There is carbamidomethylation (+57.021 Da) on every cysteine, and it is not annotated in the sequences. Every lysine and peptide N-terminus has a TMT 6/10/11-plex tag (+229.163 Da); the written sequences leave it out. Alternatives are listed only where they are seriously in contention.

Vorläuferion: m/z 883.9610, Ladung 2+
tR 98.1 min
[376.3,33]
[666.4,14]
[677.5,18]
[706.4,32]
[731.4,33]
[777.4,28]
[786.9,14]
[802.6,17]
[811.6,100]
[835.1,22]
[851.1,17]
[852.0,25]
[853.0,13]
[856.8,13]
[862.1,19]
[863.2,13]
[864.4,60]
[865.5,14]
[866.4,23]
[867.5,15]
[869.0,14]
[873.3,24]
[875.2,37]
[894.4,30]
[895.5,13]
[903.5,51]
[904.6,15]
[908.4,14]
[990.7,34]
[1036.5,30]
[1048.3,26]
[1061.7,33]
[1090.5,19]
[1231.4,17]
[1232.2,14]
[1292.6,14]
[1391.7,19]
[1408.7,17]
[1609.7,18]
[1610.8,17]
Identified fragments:
- 376.3: y1 +K
- 677.5: y4 +AMV
- 903.5: y6 +PE
- 990.7: y7 +S
- 1061.7: y8 +A
- 1408.7: y11 +SME
- 706.4: b4
- 777.4: b5 +A
- 864.4: b6 +S
- 1090.5: b8 +PE
- 1292.6: b10 +AM
- 1391.7: b11 +V
- 875.2: prec-H2O++
- 865.5: b6 13C
- 904.6: y6 13C
Top hit: ESMEASPEAMVK
Estimated probability: 0.99
Other possibilities: -
Modifications: only the fixed ones
Calculated monoisotopic mass: 1765.8996 Da
Error: +4.4 ppm
Intensity explained: 43%
Cleavages seen: 7 of 11
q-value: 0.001
Protein match: MAP7 domain-containing protein 3 (MAP7D3, Q8IWC1)
Measured neutral mass: 1765.907 Da

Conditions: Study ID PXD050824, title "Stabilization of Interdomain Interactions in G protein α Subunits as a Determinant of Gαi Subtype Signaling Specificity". Sample organism: Homo sapiens. Digestion was done with trypsin. Fragment spectra were generated by CID and measured on Orbitrap Fusion. Fragments were measured at unit resolution, so match them within 0.5 m/z.